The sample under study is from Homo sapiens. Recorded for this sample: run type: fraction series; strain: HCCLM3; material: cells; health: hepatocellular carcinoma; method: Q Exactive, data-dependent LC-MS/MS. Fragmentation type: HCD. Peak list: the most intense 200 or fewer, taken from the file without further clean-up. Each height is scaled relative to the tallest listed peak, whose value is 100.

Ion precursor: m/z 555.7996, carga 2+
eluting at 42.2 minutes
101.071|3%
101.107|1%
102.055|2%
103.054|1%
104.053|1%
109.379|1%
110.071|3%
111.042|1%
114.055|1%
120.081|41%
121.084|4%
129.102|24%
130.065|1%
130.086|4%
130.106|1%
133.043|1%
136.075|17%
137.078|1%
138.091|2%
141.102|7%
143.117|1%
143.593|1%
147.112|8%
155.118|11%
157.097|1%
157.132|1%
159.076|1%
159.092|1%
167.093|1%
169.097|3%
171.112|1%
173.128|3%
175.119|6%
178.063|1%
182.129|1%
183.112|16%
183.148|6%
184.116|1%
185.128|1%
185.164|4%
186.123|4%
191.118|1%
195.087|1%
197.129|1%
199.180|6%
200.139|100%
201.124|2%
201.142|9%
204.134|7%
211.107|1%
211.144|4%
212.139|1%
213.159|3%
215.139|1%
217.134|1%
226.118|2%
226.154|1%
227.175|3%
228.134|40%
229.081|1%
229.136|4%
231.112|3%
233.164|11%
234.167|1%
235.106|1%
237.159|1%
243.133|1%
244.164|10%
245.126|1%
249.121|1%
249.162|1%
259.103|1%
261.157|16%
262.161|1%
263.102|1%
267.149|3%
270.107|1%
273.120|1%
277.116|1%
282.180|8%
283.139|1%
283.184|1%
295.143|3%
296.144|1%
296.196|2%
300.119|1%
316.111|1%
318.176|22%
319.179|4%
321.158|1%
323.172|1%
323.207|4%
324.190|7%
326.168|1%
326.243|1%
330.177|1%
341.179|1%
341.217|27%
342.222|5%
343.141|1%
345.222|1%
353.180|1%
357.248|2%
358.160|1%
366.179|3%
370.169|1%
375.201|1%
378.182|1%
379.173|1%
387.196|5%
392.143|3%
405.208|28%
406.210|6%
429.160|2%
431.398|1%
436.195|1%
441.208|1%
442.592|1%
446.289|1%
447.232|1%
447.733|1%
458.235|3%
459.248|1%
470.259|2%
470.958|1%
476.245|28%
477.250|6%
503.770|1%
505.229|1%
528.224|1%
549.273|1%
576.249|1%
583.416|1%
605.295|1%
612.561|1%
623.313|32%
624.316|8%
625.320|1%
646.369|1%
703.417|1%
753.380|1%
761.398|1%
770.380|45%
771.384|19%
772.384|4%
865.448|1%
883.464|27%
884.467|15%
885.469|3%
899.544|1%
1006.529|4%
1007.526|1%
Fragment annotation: a2 (200.139) | y8 (770.380) | F immonium (120.081) | b2 (228.134) | y7 (623.313) | y5 (405.208) | y6 (476.245) | b3 (341.217) | y9 (883.464) | y1-H2O (129.102) | y4 (318.176) | y8 iso1 (771.384) | y3 (261.157) | y9 iso1 (884.467) | a2 iso1 (201.142) | y7 iso1 (624.316) | y1 (147.112) | y2 (204.134) | b3-NH3 (324.190) | y6 iso1 (477.250) | y5 iso1 (406.210) | internal LL-CO (199.180) | b3 iso1 (342.222) | y5-H2O (387.196) | F immonium iso1 (121.084) | y2-H2O (186.123) | b3-H2O (323.207) | b2 iso1 (229.136) | y1-NH3 (130.086) | y4 iso1 (319.179) | y8 iso2 (772.384) | internal FF (295.143) | internal FFA (366.179) | internal FF-CO (267.149) | internal LL (227.175) | y6-H2O (458.235) | y9 iso2 (885.469) | b2-NH3 (211.107) | internal AS (159.076) | y3 iso1 (262.161) | y1-H2O iso1 (130.106) | y7 iso2 (625.320) | internal SGGG (259.103) | y9-H2O (865.448) | internal ASGG (273.120) | K immonium (101.107) | internal FF iso1 (296.144)
Putative peptide: NLLFFASGGGK
Estimated confidence: 99%
Mods: none | Molecular formula: C52H79N13O14 | Calculated monoisotopic mass: 1109.5869 Da | Precursor mass error: -2.1 ppm | Explained intensity: 74% | Backbone bonds with an ion: 9 of 10 | From protein: BOS complex subunit NCLN (NCLN, Q969V3) | Protein positions: 269-279 | Observed mass: 1109.585 Da | Stretches of unproven order: N1-L2